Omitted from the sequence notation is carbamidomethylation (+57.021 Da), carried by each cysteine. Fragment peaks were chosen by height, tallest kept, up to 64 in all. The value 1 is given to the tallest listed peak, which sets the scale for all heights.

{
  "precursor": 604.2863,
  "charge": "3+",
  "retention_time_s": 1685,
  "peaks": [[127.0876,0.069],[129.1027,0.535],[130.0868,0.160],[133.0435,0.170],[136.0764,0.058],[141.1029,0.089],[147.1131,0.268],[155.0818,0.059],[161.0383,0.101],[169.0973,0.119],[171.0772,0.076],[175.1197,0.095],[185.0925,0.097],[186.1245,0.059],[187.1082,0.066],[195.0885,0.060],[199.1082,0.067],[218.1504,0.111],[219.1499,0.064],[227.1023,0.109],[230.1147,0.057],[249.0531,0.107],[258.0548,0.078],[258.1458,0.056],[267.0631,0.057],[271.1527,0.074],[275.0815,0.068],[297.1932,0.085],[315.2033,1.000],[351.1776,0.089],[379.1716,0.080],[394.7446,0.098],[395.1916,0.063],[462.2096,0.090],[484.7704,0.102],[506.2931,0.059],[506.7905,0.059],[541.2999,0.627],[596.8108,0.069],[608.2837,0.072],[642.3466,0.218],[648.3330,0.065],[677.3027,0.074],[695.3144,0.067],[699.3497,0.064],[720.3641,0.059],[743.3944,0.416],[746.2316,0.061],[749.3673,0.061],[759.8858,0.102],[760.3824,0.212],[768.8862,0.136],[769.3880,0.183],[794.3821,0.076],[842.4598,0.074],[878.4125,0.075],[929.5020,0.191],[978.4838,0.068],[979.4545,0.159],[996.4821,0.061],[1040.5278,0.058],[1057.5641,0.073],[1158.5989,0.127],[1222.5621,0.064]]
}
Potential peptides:
1. CNPSGHTQSVTTPEPAK	99%
Calculated mass: 1809.8316 Da; Intensity explained: 73%; Protein match: Breast carcinoma-amplified sequence 1 (BCAS1, O75363); Residues: 343-359; Neutral mass: 1809.837 Da
Peak labels:
147.1131,y1
218.1504,y2
315.2033,y3
541.2999,y5
271.1527,y5 2+
642.3466,y6
743.3944,y7
842.4598,y8
929.5020,y9
1057.5641,y10
1158.5989,y11
648.3330,y12 2+
720.3641,y14 2+
768.8862,y15 2+
275.0815,b2
129.1027,y1-H2O
130.0868,y1-NH3
297.1932,y3-H2O
1040.5278,y10-NH3
759.8858,y15-H2O 2+
760.3824,y15-NH3 2+
258.0548,b2-NH3
133.0435,a1
141.1029,int. PA-CO
169.0973,int. PA
185.0925,int. PS
187.1082,int. SV
195.0885,int. GH
199.1082,int. TP
227.1023,int. PE
230.1147,int. TQ
379.1716,int. PSGH
395.1916,int. PEPA
608.2837,int. PSGHTQ
769.3880,y15 2+ iso1

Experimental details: organism=Homo sapiens. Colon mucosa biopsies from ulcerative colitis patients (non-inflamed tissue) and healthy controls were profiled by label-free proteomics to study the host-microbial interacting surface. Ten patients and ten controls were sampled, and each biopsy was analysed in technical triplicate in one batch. Sample conditions: material: colon mucosa biopsy (sigmoid); clinical group: healthy control; method: nanoLC C18, Q Exactive Plus, positive DDA, label-free. Fragmentation mode: HCD.